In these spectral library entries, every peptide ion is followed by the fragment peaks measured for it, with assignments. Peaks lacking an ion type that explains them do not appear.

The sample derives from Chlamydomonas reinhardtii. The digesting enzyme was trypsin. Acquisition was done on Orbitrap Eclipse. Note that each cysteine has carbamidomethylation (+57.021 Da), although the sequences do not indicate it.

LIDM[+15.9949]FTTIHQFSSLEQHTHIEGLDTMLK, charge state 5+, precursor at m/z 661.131
199.1803 [100] [a2]
227.1752 [30] [b2]
260.1967 [5] [y2]
342.2018 [7] [b3]
376.1534 [3] [internal IDM[+15.9949]]
410.1378 [4] [internal DM[+15.9949]F]
492.2850 [10] [y4]
508.2608 [4] [y13^3]
607.3117 [6] [y5]
629.3290 [5] [y11^2]
638.5127 [5] [y27^5]
638.7134 [8] [y27^5 iso1]
638.9144 [4] [y27^5 iso2]
639.1146 [7] [y27^5 iso3]
657.5278 [4] [precursor-H2O^5]
657.7278 [10] [precursor-NH3^5]
657.9281 [9] [precursor-NH3^5 iso1]
658.1282 [11] [precursor-NH3^5 iso2]
658.3274 [5] [precursor-NH3^5 iso3]
696.0121 [3] [y18^3]
697.8580 [6] [y12^2]
737.3582 [3] [b6]
753.3770 [6] [y13-NH3^2]
760.8623 [4] [b13-NH3^2]
761.8859 [4] [y13^2]
777.4164 [14] [y7]
784.3854 [10] [y20^3]
826.4084 [10] [y14^2]
855.7620 [11] [y22^3]
882.9506 [3] [y15^2]
889.4454 [20] [y23^3]
906.4591 [10] [y8]
926.4645 [6] [y16^2]
938.4671 [27] [y24^3]
969.9813 [11] [y17^2]
1019.5433 [5] [y9]
1043.5164 [8] [y18^2]
1107.5453 [4] [y19^2]
1156.5995 [4] [y10]
1257.6498 [4] [y11]
ID confidence: very strong, 99%